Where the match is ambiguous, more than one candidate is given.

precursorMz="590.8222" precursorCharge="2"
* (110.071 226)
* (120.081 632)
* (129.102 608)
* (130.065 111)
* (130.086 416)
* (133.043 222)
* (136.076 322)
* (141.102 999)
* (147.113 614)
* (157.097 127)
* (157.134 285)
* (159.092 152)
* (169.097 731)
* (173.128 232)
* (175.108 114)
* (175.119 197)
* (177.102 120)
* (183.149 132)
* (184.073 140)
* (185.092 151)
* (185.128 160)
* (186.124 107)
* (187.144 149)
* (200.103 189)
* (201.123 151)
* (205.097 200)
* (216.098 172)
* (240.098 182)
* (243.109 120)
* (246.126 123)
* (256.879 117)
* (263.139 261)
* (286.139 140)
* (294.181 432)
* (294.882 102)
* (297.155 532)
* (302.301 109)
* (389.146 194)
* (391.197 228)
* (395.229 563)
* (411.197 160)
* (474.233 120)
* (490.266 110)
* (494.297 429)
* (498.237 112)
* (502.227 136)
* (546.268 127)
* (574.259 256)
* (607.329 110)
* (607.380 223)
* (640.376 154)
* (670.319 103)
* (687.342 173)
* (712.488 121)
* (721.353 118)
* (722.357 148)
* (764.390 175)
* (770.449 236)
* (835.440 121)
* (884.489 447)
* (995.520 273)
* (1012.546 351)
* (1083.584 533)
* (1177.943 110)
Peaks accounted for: 147.113 = y1 +K, 294.181 = y2 +F, 395.229 = y3 +T, 494.297 = y4 +V, 607.380 = y5 +I, 770.449 = y6 +Y, 884.489 = y7 +N, 1012.546 = y8 +Q, 1083.584 = y9 +A, 169.097 = b2 +PA, 297.155 = b3 +Q, 411.197 = b4 +N, 574.259 = b5 +Y, 687.342 = b6 +I, 129.102 = y1-H2O, 130.086 = y1-NH3, 995.520 = y8-NH3, 670.319 = b6-NH3, 141.102 = a2, 546.268 = a5, 173.128 = internal VT-CO, 200.103 = internal AQ, 201.123 = internal VT, 243.109 = internal QN, 391.197 = internal NYI, 490.266 = internal NYIV, 120.081 = imm F, 136.076 = imm Y
Suggested sequence: PAQNYIVTFK, 99%
Mods: none | Monoisotopic mass: 1179.6288 Da | Precursor error: +0.9 ppm | Explained intensity: 65% | Cleavages seen: 9 of 9 | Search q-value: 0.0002 | From protein: Proteinase inhibitor, propeptide (A0A0F7SIV6) | Position in protein: 2-11 | Neutral mass: 1179.630 Da | Residues whose order the peaks leave open: none

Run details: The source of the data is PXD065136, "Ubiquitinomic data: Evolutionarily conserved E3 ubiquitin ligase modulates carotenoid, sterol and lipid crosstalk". Sample species: Phaffia rhodozyma. Sample conditions: strain: CBS 6938; material: cells; time: 12 h culture; extract: K-ε-GG ubiquitin remnant peptide enrichment. Protease for the digest: trypsin. Instrument = Q Exactive HF-X; fragmentation = HCD.